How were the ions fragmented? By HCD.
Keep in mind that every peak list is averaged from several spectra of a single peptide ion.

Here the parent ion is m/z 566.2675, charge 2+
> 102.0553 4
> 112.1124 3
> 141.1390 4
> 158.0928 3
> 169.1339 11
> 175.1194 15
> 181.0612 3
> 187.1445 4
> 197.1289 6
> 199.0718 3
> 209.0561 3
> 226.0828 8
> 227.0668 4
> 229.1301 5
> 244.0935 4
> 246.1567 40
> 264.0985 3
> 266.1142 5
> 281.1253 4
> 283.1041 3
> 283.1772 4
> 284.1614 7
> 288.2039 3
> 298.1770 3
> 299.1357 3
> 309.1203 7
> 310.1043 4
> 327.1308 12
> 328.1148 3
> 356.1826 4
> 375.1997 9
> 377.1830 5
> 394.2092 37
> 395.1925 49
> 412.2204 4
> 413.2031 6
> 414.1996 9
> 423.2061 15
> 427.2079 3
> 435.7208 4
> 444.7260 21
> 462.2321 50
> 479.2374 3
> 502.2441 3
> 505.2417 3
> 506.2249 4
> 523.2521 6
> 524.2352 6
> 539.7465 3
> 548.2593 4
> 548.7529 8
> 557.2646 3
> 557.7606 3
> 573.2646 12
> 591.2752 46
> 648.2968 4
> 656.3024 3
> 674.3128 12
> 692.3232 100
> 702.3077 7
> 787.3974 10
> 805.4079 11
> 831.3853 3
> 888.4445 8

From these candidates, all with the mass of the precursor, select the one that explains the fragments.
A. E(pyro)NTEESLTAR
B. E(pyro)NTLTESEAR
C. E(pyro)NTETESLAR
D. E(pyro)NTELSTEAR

B, peptide E(pyro)NTLTESEAR.

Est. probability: 0.99
Ions assigned:
y_1 175.1194
y_2 246.1567
y_3 375.1997
y_4 462.2321
y_5 591.2752
y_6 692.3232
y_7 805.4079
b_2 226.0828
b_3 327.1308
y_1-17 158.0928
y_2-17 229.1301
y_5-18 573.2646
y_6-18 674.3128
y_7-18 787.3974
y_8-18 888.4445
y_8-18^2 444.7260
y_9-17^2 502.2441
b_2-17 209.0561
b_3-18 309.1203
b_3-17 310.1043
b_5-18 523.2521
b_5-17 524.2352
a_3 299.1357
precursor-18^2 557.2646
precursor-17^2 557.7606
immonium E 102.0553